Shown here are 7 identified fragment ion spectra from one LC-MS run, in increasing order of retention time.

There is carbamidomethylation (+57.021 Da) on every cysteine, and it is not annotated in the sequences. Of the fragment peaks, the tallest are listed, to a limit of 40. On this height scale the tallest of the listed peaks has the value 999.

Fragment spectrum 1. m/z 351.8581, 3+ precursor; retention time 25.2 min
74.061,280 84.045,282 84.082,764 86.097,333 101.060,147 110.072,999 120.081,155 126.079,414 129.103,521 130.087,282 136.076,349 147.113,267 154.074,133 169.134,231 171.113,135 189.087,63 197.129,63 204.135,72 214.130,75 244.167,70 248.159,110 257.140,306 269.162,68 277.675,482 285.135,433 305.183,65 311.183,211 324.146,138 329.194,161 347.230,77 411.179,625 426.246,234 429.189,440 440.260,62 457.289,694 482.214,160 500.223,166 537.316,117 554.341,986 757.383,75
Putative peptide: HFGSAPGRPK, probability 99%
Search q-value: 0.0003
Source protein: 60S ribosomal protein L18-2, putative (PBANKA_1354500, A0A509AQH3)
Residues: 150-159
Taxon: Plasmodium berghei
Fragment assignments: immonium H at 110.07, y5+ at 554.34, immonium K-NH3 at 84.08, y4+ at 457.29, b4-H2O+ at 411.18, y1-H2O+ at 129.10, y5++ at 277.68, b4+ at 429.19, b2+ at 285.14, a2+ at 257.14, y1-NH3+ at 130.09, y1++ at 74.06, y1+ at 147.11, int. PGR at 311.18, b5+ at 500.22, b5-H2O+ at 482.21, immonium F at 120.08, b3-H2O+ at 324.15, y5-NH3+ at 537.32, int. GR at 214.13, y2+ at 244.17, y5-NH3++ at 269.16, y4-NH3+ at 440.26

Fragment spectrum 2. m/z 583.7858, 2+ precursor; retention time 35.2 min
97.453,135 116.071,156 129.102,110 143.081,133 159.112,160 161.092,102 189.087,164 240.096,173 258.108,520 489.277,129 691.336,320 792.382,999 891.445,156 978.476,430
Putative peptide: STSVESSNLSR, probability 90%
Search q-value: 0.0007
Fragment assignments: y7+ at 792.38, b3-H2O+ at 258.11, y9+ at 978.48, b2+ at 189.09, y8+ at 891.45, y4+ at 489.28, a2+ at 161.09

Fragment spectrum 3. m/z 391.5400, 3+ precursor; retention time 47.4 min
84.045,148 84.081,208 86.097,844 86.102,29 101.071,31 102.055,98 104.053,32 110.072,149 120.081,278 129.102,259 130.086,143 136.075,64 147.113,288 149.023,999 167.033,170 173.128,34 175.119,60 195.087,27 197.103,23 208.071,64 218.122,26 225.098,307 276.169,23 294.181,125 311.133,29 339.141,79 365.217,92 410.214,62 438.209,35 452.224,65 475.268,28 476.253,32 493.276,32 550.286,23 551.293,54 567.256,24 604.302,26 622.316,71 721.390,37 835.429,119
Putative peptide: ISHNVEQAFK, probability 99%
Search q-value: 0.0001
Source protein: Ras-related protein Rab-1B, putative (PBANKA_1112300, A0A509AM53)
Residues: 154-163
Taxon: Plasmodium berghei
Fragment assignments: immonium L/I at 86.10, int. SH at 225.10, y1+ at 147.11, immonium F at 120.08, y1-H2O+ at 129.10, immonium K-NH3 at 84.08, immonium H at 110.07, immonium E-H2O at 84.05, y1-NH3+ at 130.09, y2+ at 294.18, y7+ at 835.43, immonium E at 102.06, y3+ at 365.22, int. SHN at 339.14, y5+ at 622.32, b4+ at 452.22, b5+ at 551.29, y6+ at 721.39, int. SHNV at 438.21, a2+ at 173.13, y4-NH3+ at 476.25, y4+ at 493.28, immonium Q at 101.07, y4-H2O+ at 475.27, y5-H2O+ at 604.30, int. SH-CO at 197.10, y2-H2O+ at 276.17

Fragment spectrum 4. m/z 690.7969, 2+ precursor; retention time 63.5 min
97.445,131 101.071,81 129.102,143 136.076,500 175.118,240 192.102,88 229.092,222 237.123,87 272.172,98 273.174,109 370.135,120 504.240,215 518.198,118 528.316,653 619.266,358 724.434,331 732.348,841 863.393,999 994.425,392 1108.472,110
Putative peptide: ASNNMMLDEAER, probability 99%
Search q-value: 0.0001
Source protein: T-complex protein 1 subunit delta (PBANKA_1134100, A0A509ALA2)
Residues: 382-393
Taxon: Plasmodium berghei
Fragment assignments: y7+ at 863.39, y6+ at 732.35, y8+ at 994.43, y5+ at 619.27, y1+ at 175.12, int. NN at 229.09, y4+ at 504.24, b4-NH3+ at 370.14, b5+ at 518.20, y9+ at 1108.47

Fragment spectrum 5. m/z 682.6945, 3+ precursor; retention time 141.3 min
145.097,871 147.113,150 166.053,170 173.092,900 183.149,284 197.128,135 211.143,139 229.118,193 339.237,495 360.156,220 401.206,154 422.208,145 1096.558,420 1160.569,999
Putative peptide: TALDFPIKPWIQVDM[+15.9949]QK, probability 90%
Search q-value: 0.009
Fragment assignments: y9+ at 1160.57, b2+ at 173.09, a2+ at 145.10, int. PIK at 339.24, int. PI-CO at 183.15, int. DFP at 360.16, int. LD at 229.12, b4+ at 401.21, y1+ at 147.11, y3+ at 422.21, int. PI at 211.14

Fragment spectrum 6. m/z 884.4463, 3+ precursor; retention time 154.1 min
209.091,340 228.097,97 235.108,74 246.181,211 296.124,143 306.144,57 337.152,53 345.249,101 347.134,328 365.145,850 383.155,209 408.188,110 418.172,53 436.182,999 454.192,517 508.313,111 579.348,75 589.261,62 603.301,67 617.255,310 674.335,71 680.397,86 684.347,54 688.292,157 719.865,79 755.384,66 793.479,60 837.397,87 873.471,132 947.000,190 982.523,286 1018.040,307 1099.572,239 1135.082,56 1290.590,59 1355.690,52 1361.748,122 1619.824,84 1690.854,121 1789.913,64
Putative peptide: [-17.0265]-QPSSAYAAFNNRPPSTWLTAYVVK, probability 99%
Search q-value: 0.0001
Fragment assignments: b5-H2O+ at 436.18, b4-H2O+ at 365.15, b5+ at 454.19, b2+ at 209.09, b6+ at 617.26, y18++ at 1018.04, y17++ at 982.52, y19++ at 1099.57, y2+ at 246.18, b4+ at 383.16, y16++ at 947.00, b7+ at 688.29, b3+ at 296.12, y15++ at 873.47, y12+ at 1361.75, y4+ at 508.31, y3+ at 345.25, y6+ at 680.40, y5+ at 579.35, int. AY at 235.11, a6+ at 589.26, y7+ at 793.48, b12+ at 1290.59, int. AYA at 306.14, y20++ at 1135.08

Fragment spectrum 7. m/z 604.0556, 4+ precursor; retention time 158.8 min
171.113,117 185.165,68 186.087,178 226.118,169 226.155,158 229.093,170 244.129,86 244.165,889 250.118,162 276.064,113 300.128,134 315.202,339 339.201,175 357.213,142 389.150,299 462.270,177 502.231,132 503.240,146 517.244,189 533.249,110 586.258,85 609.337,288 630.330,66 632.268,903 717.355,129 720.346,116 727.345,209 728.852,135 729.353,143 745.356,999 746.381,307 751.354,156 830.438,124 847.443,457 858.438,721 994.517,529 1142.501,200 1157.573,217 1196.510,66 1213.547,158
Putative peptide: DKLCDLLVANNYFTHFFAPK, probability 99%
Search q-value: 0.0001
Fragment assignments: b6+ at 745.36, b5+ at 632.27, y2+ at 244.17, b7+ at 858.44, y8+ at 994.52, y7+ at 847.44, y3+ at 315.20, int. LCD at 389.15, y5+ at 609.34, y9+ at 1157.57, b6-H2O+ at 727.35, b4+ at 517.24, int. AN at 186.09, y4+ at 462.27, b3-H2O+ at 339.20, int. NN at 229.09, b2-H2O+ at 226.12, b4-H2O++ at 250.12, y2-H2O+ at 226.16, int. HFFA at 503.24, y12++ isotope at 729.35, b3+ at 357.21, y12++ at 728.85, int. ANN at 300.13, int. LCDL at 502.23, a6+ at 717.36, a7+ at 830.44, int. VA at 171.11, y12-NH3++ at 720.35, int. CD at 276.06, int. FTHF at 533.25, b2+ at 244.13

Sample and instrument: Protease for the digest: trypsin. Recorded on Q Exactive Plus.